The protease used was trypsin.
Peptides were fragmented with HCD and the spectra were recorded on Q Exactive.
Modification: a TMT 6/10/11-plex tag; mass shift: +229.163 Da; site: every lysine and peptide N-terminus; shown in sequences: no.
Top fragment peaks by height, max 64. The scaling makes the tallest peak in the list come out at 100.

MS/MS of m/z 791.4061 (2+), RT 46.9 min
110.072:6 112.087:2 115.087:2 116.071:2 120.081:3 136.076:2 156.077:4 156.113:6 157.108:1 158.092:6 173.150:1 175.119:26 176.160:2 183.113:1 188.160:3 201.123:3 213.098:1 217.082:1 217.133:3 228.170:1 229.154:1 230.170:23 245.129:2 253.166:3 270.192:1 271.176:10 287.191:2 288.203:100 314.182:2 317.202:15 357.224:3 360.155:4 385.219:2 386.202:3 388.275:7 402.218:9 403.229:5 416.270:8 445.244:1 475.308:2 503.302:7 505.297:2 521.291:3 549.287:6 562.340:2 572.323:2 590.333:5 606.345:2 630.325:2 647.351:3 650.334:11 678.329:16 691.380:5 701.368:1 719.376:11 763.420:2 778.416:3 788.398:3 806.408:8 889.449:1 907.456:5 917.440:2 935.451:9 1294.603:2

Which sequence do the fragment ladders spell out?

The 2+ precursor at m/z 791.4061 corresponds to a neutral mass of 1580.798 Da.

y-ion ladder, read starting at the C-terminus, from H2O plus a proton (19.018):
y1 175.119: +156.101 = R
y2 288.203: +113.084 = L/I
y3 403.229: +115.026 = perhaps D
y5 647.351: +244.122 = maybe F + P, or L/I + M; order not shown
Interval from the last y ion to the full peptide (MH+): 934.45 = an unassigned stretch

The b series is read from the N-terminus and starts from a proton (1.007):
b1 317.202: +316.195 = S with the terminal +229.16
b2 416.270: +99.068 = V
b3 503.302: +87.032 = S
b4 590.333: +87.031 = S
b5 719.376: +129.043 = E
b6 806.408: +87.032 = S
b7 935.451: +129.043 = E
b? 1294.603: +359.152 = an unassigned stretch
How far from the last b ion to MH+ minus water? 269.19 = maybe L/I + R; order not shown

Putting the steps together: SVSSESE(244.122 Da)(115.026 Da)LR. This is not a full sequence. Mass does not tell L from I, so L stands for either.

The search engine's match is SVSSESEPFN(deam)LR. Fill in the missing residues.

244.122: PF, 244.121 by calculation
115.026: N(deam), 115.027 by calculation
Calculated mass 1580.789 Da; observed 1580.798 Da.

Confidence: 99%
Fragment assignments: 288.203 y2 | 175.119 y1 | 230.170 intact tag | 317.202 b1 | 719.376 b5 | 271.176 y2-NH3 | 935.451 b7 | 416.270 b2 | 806.408 b6 | 388.275 a2 | 503.302 b3 | 158.092 y1-NH3 | 907.456 a7 | 590.333 b4 | 403.229 y3 | 691.380 a5 | 360.155 PFN(deam) internal | 647.351 y5 | 217.133 PF-CO internal | 788.398 b6-H2O | 778.416 a6 | 386.202 y3-NH3 | 120.081 imm F | 917.440 b7-H2O | 1294.603 b10 | 385.219 y3-H2O | 572.323 b4-H2O | 112.087 imm R-NH3 | 630.325 y5-NH3 | 562.340 a4 | 245.129 PF internal | 475.308 a3 | 701.368 b5-H2O | 157.108 y1-H2O | 270.192 y2-H2O | 217.082 SE internal